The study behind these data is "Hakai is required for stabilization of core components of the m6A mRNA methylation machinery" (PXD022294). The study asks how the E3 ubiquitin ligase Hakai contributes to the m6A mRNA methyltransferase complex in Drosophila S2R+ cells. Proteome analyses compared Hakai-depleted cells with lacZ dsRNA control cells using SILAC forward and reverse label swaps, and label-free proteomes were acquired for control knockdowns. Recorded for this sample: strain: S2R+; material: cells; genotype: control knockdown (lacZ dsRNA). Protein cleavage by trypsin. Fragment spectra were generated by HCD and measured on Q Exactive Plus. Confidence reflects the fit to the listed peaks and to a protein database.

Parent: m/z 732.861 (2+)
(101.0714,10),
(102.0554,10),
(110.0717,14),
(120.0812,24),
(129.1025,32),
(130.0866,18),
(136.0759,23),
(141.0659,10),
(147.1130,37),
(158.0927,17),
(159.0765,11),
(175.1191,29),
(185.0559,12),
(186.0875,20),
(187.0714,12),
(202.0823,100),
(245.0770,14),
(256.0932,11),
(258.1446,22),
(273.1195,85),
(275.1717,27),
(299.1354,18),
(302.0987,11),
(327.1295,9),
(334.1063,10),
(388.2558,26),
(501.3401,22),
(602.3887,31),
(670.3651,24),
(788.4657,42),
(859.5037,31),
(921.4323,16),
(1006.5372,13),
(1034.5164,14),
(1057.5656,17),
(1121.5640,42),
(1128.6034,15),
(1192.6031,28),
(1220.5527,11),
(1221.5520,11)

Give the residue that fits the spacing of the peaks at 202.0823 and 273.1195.
Here the gap is 71.0372, a match for alanine (A) with its residue mass of 71.0371.

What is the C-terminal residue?
K = lysine.

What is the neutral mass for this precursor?
Neutral mass: 1463.707 Da; formula: (m/z − 1.00728) × 2.

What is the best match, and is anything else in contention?
SNAADM(ox)AWTLLQK, probability 99%

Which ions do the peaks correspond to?
147.1130  y(1)
275.1717  y(2)
388.2558  y(3)
501.3401  y(4)
602.3887  y(5)
788.4657  y(6)
859.5037  y(7)
1006.5372  y(8)
1121.5640  y(9)
1192.6031  y(10)
202.0823  b(2)
273.1195  b(3)
129.1025  y(1)-H2O
130.0866  y(1)-NH3
258.1446  y(2)-NH3
1057.5656  y(9)-CH4SO
1128.6034  y(10)-CH4SO
185.0559  b(2)-NH3
256.0932  b(3)-NH3
327.1295  b(4)-NH3
158.0927  internal-NA-CO
159.0765  internal-AD-CO
186.0875  internal-NA
187.0714  internal-AD
334.1063  internal-ADM(ox)
101.0714  Q immonium

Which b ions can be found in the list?
b2 and b3.

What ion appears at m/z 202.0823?
That peak, m/z 202.0823, is b(2): the first 2 residues (SN), charge 1+.

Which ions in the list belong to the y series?
y1, y2, y3, y4, y5, y6, y7, y8, y9 and y10.